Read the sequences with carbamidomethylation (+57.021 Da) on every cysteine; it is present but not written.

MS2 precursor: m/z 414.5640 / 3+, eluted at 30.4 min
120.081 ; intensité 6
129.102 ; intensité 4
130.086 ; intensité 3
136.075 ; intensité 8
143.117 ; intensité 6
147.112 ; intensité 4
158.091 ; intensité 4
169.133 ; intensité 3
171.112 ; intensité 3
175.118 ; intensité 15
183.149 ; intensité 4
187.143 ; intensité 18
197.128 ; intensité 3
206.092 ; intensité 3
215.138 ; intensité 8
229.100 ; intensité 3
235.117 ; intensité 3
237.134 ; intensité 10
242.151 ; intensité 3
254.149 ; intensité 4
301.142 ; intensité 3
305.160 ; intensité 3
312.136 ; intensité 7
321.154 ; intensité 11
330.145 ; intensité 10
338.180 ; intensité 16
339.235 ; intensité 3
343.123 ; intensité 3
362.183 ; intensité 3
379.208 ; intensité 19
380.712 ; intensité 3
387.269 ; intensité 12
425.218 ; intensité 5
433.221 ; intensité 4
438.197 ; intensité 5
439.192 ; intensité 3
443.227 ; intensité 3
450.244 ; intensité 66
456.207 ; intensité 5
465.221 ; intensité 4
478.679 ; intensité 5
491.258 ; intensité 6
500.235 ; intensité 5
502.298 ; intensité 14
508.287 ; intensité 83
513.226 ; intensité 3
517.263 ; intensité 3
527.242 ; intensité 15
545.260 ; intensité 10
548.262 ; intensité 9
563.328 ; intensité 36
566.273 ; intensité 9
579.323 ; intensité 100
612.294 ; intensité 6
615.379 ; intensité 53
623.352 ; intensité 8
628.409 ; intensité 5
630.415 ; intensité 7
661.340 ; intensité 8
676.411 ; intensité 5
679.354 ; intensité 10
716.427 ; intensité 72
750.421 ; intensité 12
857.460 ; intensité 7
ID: VHPMTIIAGFR - firm, 99%
Modifications: none
Monoisotopic mass: 1240.6750 Da
Error: -3.9 ppm
Share of listed intensity explained: 29%
Backbone bonds with an ion: 7 of 10
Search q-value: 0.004
Protein: CCT-beta (PPAR00522_LOCUS9450, A0A7S0UYV1)
Location: 121-131
Order not fixed by the main ion series: V1-H2, P3-M4, G9-F10
Matched peaks:
120.081 ; intensité 6 (immonium F)
129.102 ; intensité 4 (?)
130.086 ; intensité 3 (?)
136.075 ; intensité 8 (?)
143.117 ; intensité 6 (?)
147.112 ; intensité 4 (?)
158.091 ; intensité 4 (y1-NH3+)
169.133 ; intensité 3 (?)
171.112 ; intensité 3 (?)
175.118 ; intensité 15 (y1+)
183.149 ; intensité 4 (?)
187.143 ; intensité 18 (?)
197.128 ; intensité 3 (?)
206.092 ; intensité 3 (?)
215.138 ; intensité 8 (?)
229.100 ; intensité 3 (?)
235.117 ; intensité 3 (?)
237.134 ; intensité 10 (b2+)
242.151 ; intensité 3 (int(IAG))
254.149 ; intensité 4 (?)
301.142 ; intensité 3 (?)
305.160 ; intensité 3 (y2-NH3+)
312.136 ; intensité 7 (int(PMT-H2O))
321.154 ; intensité 11 (?)
330.145 ; intensité 10 (int(PMT))
338.180 ; intensité 16 (?)
339.235 ; intensité 3 (?)
343.123 ; intensité 3 (?)
362.183 ; intensité 3 (y3-NH3+)
379.208 ; intensité 19 (y3+)
380.712 ; intensité 3 (?)
387.269 ; intensité 12 (?)
425.218 ; intensité 5 (?)
433.221 ; intensité 4 (y4-NH3+)
438.197 ; intensité 5 (?)
439.192 ; intensité 3 (?)
443.227 ; intensité 3 (int(PMTI))
450.244 ; intensité 66 (y4+)
456.207 ; intensité 5 (?)
465.221 ; intensité 4 (b4+)
478.679 ; intensité 5 (?)
491.258 ; intensité 6 (?)
500.235 ; intensité 5 (?)
502.298 ; intensité 14 (?)
508.287 ; intensité 83 (?)
513.226 ; intensité 3 (?)
517.263 ; intensité 3 (?)
527.242 ; intensité 15 (?)
545.260 ; intensité 10 (?)
548.262 ; intensité 9 (b5-H2O+)
563.328 ; intensité 36 (y5+)
566.273 ; intensité 9 (b5+)
579.323 ; intensité 100 (?)
612.294 ; intensité 6 (?)
615.379 ; intensité 53 (?)
623.352 ; intensité 8 (?)
628.409 ; intensité 5 (?)
630.415 ; intensité 7 (?)
661.340 ; intensité 8 (b6-H2O+)
676.411 ; intensité 5 (y6+)
679.354 ; intensité 10 (b6+)
716.427 ; intensité 72 (?)
750.421 ; intensité 12 (?)
857.460 ; intensité 7 (?)

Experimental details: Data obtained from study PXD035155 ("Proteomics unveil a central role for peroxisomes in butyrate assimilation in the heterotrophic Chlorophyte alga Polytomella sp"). Sample organism: Polytomella sp. SAG 198.80. Experimental condition: strain: SAG 198.80; material: cells; medium: HBP medium with butyrate (1 gC/L); time: exponential growth phase. The proteins were cleaved with trypsin. Instrument of acquisition: Q Exactive HF.